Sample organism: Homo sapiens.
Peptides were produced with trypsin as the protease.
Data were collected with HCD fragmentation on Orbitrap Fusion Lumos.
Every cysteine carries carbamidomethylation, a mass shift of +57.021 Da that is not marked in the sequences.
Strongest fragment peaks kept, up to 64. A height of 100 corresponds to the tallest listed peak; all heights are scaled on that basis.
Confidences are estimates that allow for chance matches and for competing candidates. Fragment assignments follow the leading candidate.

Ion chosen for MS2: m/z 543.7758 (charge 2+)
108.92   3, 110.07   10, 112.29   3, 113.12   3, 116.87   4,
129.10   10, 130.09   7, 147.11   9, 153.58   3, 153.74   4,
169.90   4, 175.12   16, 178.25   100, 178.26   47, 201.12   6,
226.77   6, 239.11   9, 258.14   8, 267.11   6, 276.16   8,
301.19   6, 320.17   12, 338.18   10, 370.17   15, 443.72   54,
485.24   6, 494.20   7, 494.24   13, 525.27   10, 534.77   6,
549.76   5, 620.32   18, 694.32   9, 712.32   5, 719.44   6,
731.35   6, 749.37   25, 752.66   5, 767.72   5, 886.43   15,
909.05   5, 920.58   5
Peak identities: 147.11 [y1], 276.16 [y2], 620.32 [y6], 749.37 [y7], 886.43 [y8], 443.72 [y8 2+], 494.24 [y9 2+], 201.12 [b2], 338.18 [b3], 712.32 [b7], 129.10 [y1-H2O], 130.09 [y1-NH3], 258.14 [y2-H2O], 731.35 [y7-H2O], 485.24 [y9-H2O 2+], 320.17 [b3-H2O], 694.32 [b7-H2O], 534.77 [parent-H2O 2+], 239.11 [internal TH], 267.11 [internal HE], 110.07 [imm. H]
Best candidate: VTHEGSTVEK (99%)
Share of listed intensity explained: 49% | Cleavages seen: 7 of 9 | Specificity: one end was not made by the enzyme